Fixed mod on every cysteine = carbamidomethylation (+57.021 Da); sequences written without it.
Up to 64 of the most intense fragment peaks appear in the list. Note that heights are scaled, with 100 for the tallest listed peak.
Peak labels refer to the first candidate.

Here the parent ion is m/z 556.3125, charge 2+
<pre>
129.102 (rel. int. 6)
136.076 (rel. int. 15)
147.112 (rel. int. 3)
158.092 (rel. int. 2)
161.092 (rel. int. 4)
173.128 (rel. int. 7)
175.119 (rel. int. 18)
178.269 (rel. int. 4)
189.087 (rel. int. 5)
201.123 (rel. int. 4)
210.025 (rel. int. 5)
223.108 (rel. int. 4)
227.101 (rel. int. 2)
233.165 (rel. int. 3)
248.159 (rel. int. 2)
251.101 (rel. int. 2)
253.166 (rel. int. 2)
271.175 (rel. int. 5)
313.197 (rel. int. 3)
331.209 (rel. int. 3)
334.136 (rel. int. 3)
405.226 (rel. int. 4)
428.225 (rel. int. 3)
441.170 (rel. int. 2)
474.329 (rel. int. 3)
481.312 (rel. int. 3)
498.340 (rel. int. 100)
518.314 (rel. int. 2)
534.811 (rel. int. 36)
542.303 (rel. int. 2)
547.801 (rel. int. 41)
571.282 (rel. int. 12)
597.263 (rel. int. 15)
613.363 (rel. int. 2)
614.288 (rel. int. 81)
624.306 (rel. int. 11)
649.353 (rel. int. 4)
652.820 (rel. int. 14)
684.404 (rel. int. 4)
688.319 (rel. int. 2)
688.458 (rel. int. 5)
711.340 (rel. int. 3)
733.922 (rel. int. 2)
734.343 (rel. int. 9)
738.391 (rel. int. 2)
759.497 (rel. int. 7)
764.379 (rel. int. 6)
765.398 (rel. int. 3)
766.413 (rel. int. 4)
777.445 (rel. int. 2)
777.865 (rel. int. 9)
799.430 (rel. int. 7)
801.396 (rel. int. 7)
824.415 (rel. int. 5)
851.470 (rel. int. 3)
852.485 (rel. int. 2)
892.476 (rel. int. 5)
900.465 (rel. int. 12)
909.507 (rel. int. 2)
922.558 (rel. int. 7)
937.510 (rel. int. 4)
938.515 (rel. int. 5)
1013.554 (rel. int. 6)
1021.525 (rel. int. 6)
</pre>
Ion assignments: {"175.119": "y1", "498.340": "y4", "613.363": "y5", "684.404": "y6", "799.430": "y7", "313.197": "b2", "428.225": "b3", "614.288": "b5", "711.340": "b6", "937.510": "b8", "158.092": "y1-NH3", "271.175": "y2-NH3", "481.312": "y4-NH3", "597.263": "b5-NH3", "129.102": "a1", "547.801": "p-NH3^2", "938.515": "b8 iso1"}
Assignment: [Carbamyl]-LRDADPILR - medium
Precursor neutral mass: 1110.610 Da

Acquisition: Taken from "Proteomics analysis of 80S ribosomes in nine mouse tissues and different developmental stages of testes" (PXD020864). Sample: Mus musculus. Sample conditions: material: liver; time: adult; extract: 80S ribosome (monosome) proteins. Cleavage enzyme: trypsin. Instrument: Orbitrap Fusion Lumos, HCD.